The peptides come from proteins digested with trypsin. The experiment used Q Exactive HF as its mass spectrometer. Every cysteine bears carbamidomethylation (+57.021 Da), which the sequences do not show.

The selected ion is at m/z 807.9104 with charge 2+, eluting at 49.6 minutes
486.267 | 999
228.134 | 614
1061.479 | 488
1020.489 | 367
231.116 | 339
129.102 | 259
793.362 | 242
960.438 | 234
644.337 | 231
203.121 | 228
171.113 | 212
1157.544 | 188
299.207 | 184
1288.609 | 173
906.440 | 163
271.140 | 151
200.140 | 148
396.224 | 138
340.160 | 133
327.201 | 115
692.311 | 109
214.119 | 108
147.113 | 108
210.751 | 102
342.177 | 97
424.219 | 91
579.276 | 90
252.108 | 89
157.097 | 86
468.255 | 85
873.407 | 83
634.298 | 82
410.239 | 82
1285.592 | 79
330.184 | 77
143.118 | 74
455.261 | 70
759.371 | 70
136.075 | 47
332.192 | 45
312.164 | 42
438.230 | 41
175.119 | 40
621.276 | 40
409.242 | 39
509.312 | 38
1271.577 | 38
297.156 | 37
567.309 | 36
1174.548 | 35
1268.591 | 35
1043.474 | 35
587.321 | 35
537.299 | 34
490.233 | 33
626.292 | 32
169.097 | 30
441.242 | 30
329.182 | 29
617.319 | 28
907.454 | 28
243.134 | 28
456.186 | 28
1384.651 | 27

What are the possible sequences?
VAGVNITSNDGTPGGGAK, 99%

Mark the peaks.
129.102 -> y1-H2O; 143.118 -> a2; 147.113 -> y1; 157.097 -> internal GV; 171.113 -> b2; 200.140 -> a3; 214.119 -> internal VN; 228.134 -> b3; 271.140 -> internal GVN; 299.207 -> a4; 327.201 -> b4; 329.182 -> internal NIT; 332.192 -> y4; 340.160 -> internal PGGGA; 342.177 -> internal AGVN; 424.219 -> b5-NH3; 441.242 -> b5; 486.267 -> y6; 537.299 -> b6-NH3; 579.276 -> y13-NH3++; 587.321 -> y7; 644.337 -> y8; 759.371 -> y9; 873.407 -> y10; 960.438 -> y11; 1043.474 -> y12-H2O; 1061.479 -> y12; 1157.544 -> y13-NH3; 1271.577 -> y14-NH3; 1288.609 -> y14

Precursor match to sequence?
The calculated m/z equals 807.9077; accordingly, the error equals +3.3 ppm.

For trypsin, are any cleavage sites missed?
No missed cleavages.

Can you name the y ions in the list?
y1, y4, y6, y7, y8, y9, y10, y11, y12 and y14.

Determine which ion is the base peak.
The m/z 486.267 peak is y6, meaning the last 6 residues (PGGGAK), charge 1+.